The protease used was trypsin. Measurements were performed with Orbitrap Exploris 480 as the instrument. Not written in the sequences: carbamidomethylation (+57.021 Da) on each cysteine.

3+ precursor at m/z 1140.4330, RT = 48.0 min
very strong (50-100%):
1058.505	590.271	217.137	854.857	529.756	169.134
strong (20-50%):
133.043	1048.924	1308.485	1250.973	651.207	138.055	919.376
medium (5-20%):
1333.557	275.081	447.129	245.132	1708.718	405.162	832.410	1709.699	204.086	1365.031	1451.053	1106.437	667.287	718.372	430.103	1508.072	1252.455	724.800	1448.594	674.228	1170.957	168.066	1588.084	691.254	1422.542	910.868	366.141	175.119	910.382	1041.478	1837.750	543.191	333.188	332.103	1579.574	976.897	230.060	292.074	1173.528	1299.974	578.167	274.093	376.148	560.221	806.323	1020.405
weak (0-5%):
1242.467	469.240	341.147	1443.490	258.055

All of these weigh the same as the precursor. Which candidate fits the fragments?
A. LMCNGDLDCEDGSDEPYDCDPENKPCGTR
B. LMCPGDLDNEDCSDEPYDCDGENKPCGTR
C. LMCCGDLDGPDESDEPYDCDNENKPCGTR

LMCNGDLDCEDGSDEPYDCDPENKPCGTR (A).

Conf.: confident
Interpreted peaks:
imm. C(cam): 133.043
y1: 175.119
a2: 217.137
b2: 245.132
internal CN: 275.081
internal CNG: 332.103
y3: 333.188
internal PEN: 341.147
internal PYD: 376.148
b3: 405.162
internal CNGD: 447.129
internal PENK: 469.240
y9^2: 529.756
y5: 590.271
internal PYDCD: 651.207
y11^2: 667.287
b6-NH3: 674.228
b6: 691.254
y6: 718.372
y12^2: 724.800
y13^2: 806.323
y7: 832.410
y14^2: 854.857
y15-H2O^2: 910.382
y15-NH3^2: 910.868
b8: 919.376
y16^2: 976.897
y17^2: 1020.405
y9-NH3: 1041.478
y18^2: 1048.924
y9: 1058.505
y19^2: 1106.437
y20^2: 1170.957
y10: 1173.528
y21-NH3^2: 1242.467
y21^2: 1250.973
y22-NH3^2: 1299.974
y22^2: 1308.485
y11: 1333.557
y23^2: 1365.031
y24^2: 1422.542
y12: 1448.594
y25^2: 1451.053
y26^2: 1508.072
y27-NH3^2: 1579.574
y27^2: 1588.084
y14: 1708.718
y15: 1837.750